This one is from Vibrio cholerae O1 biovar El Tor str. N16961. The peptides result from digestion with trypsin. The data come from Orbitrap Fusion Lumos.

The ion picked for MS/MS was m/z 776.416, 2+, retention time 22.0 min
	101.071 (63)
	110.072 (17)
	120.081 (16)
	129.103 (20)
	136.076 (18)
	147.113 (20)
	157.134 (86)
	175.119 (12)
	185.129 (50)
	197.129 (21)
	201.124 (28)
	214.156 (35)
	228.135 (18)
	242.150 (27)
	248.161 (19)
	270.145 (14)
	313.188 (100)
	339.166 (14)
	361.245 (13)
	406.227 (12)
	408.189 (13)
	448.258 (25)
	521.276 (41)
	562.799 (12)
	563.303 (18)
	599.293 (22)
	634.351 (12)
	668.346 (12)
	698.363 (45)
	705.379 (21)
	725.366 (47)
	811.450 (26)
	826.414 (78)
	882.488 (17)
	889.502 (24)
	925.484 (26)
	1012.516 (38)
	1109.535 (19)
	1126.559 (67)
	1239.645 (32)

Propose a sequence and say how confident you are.
AIQINSVTGFC[+57.0215]LTK, probability 99%

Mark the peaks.
101.071: immonium Q
120.081: immonium F
129.103: y1-H2O
147.113: y1
157.134: a2
185.129: b2
201.124: int. VT
214.156: int. IQ-CO
228.135: int. IN
242.150: int. IQ
248.161: y2
313.188: b3
361.245: y3
521.276: y4
668.346: y5
725.366: y6
826.414: y7
925.484: y8
1012.516: y9
1109.535: y10-NH3
1126.559: y10
1239.645: y11
Probably co-isolated: HVYAQVIAANGSEVIAAASTVEK, charge 3, m/z 776.75; its peaks: y5 563.303, b5 599.293, b6 698.363, y7 705.379, b7 811.450, b8 882.488, y9 889.502